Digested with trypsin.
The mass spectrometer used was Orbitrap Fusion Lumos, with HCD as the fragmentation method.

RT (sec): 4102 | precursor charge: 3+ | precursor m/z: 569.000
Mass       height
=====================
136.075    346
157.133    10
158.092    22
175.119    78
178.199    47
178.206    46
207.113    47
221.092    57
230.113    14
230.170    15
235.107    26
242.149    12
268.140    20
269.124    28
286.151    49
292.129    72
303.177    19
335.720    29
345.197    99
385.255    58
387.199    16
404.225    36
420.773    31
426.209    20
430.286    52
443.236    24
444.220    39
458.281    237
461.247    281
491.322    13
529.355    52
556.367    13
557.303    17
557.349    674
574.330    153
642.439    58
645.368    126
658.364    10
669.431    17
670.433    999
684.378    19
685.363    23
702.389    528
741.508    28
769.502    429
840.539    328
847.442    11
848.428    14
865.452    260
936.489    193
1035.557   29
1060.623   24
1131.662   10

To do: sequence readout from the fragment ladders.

Precursor (3+) at m/z 569.000: neutral mass 1703.978 Da.

y ions, from the C-terminus, starting at water plus a proton (19.018):
y1 175.119: +156.101 = R
y2 303.177: +128.058 = Q
y3 404.225: +101.048 = T
y4 461.247: +57.022 = G
y5 574.330: +113.083 = L/I
y6 645.368: +71.038 = A
y7 702.389: +57.021 = G
y8 865.452: +163.063 = Y
y9 936.489: +71.037 = A
y10 1035.557: +99.068 = V
Remaining mass between the last y ion and MH+: 669.43 = a gap that this step does not resolve

b series from the N-terminal end, starting value H+ (1.007):
b1 345.197: +344.190 = D with the terminal +229.16
b2 458.281: +113.084 = L/I
b3 557.349: +99.068 = V
b4 670.433: +113.084 = L/I
b5 769.502: +99.069 = V
b6 840.539: +71.037 = A
b8 1060.623: +220.084 = possibly G + Y
b9 1131.662: +71.039 = A

Calculated mass 1703.977 Da; matched peptide [TMT6plex]-DIVLVAYGALGTQR. The ladders do not distinguish L from I.

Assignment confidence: almost certain
Peak labels:
136.08  Y immonium
158.09  y1-NH3
175.12  y1
207.11  int. AY-CO
221.09  int. YG
230.11  int. TQ
230.17  whole tag
235.11  int. AY
242.15  int. GAL
286.15  y2-NH3
292.13  int. AYG
303.18  y2
345.20  b1
387.20  y3-NH3
404.23  y3
430.29  a2
443.24  y4-H2O
444.22  y4-NH3
458.28  b2
461.25  y4
529.36  a3
557.30  y5-NH3
557.35  b3
574.33  y5
642.44  a4
645.37  y6
670.43  b4
684.38  y7-H2O
685.36  y7-NH3
702.39  y7
741.51  a5
769.50  b5
840.54  b6
847.44  y8-H2O
848.43  y8-NH3
865.45  y8
936.49  y9
1035.56  y10
1060.62  b8
1131.66  b9